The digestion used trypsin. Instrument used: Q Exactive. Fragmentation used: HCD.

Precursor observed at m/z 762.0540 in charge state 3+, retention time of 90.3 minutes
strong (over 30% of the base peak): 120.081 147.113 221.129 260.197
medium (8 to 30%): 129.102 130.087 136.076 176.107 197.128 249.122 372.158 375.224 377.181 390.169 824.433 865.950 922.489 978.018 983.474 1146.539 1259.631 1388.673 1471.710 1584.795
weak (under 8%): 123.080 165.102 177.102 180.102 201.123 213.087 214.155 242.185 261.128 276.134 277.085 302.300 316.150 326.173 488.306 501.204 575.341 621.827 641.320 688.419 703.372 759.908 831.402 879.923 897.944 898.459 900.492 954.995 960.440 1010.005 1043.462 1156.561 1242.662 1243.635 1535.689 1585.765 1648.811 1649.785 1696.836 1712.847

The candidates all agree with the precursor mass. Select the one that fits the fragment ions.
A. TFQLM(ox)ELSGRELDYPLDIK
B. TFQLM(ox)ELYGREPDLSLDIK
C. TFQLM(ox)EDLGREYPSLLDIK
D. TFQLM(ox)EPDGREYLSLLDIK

Choice B (TFQLM(ox)ELYGREPDLSLDIK). Matched b and y ions: 10 for A, 15 for B, 10 for C and 10 for D.

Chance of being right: 0.99
Assigned peaks:
  221.129 a2
  260.197 y2
  120.081 imm. F
  147.113 y1
  129.102 y1-H2O
  249.122 b2
  136.076 imm. Y
  130.087 y1-NH3
  372.158 internal LM(ox)E-H2O
  375.224 y3
  377.181 b3
  390.169 internal LM(ox)E
  865.950 y15-CH4SO²⁺
  824.433 y14²⁺
  688.419 y6
  276.134 internal FQ
  703.372 y12²⁺
  201.123 internal LS
  759.908 y13²⁺
  900.492 y8
  277.085 internal M(ox)E
  575.341 y5
  1010.005 y17-NH3²⁺
  316.150 internal DLS
  1242.662 y11
  213.087 internal PD
  897.944 y15²⁺
  242.185 y2-H2O
  261.128 internal LM(ox)
  488.306 y4
  621.827 y11²⁺